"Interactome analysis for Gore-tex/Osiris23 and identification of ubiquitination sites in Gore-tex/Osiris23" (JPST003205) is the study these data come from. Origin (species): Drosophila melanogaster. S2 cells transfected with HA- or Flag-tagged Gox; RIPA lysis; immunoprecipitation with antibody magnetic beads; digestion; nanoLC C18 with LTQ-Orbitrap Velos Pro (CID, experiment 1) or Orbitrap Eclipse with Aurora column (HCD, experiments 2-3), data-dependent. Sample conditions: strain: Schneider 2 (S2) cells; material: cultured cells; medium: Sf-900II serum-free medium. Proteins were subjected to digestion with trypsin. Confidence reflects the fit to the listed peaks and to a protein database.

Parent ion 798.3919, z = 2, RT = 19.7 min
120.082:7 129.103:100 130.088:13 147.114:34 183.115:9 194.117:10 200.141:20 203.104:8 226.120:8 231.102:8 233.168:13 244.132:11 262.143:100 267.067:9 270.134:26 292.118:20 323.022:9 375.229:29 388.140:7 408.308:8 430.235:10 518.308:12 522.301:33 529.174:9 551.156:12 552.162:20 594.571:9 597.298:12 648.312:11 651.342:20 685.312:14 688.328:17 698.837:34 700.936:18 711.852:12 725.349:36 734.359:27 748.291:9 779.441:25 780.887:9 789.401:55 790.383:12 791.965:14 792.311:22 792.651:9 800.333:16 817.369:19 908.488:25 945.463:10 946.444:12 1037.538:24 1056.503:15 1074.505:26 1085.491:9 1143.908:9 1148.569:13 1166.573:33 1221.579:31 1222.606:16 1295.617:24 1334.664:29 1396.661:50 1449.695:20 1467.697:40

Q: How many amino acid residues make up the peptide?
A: Its length is 13 residues.

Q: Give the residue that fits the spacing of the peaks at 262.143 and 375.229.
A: The difference is 113.086, which corresponds to leucine or isoleucine (L/I), residue mass 113.084.

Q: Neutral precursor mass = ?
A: Applying (m/z − 1.00728) × 2 yields 1594.769 Da.

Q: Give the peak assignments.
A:
120.082	immonium F
129.103	y1-H2O
130.088	y1-NH3
147.114	y1
183.115	b2-NH3
200.141	b2
203.104	internal-TE-CO
231.102	internal-TE
244.132	y2-H2O
262.143	y2
375.229	y3
388.140	internal-EEE
430.235	b4
522.301	y4
648.312	y10++
651.342	y5
688.328	b6
698.837	y11++
725.349	b12++
734.359	y12++
779.441	y6
789.401	precursor-H2O++
800.333	b7-NH3
817.369	b7
908.488	y7
945.463	b8
1037.538	y8
1056.503	b9-H2O
1074.505	b9
1148.569	y9-H2O
1166.573	y9
1221.579	b10
1295.617	y10
1334.664	b11
1396.661	y11
1449.695	b12
1467.697	y12

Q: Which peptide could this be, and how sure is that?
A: KATEEEEKEFIDK
Conf.: 99%

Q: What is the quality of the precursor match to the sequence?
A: With a calculated m/z of 798.3936, the error comes to -2.1 ppm.

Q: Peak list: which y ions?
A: y1, y2, y3, y4, y5, y6, y7, y8, y9, y10, y11 and y12.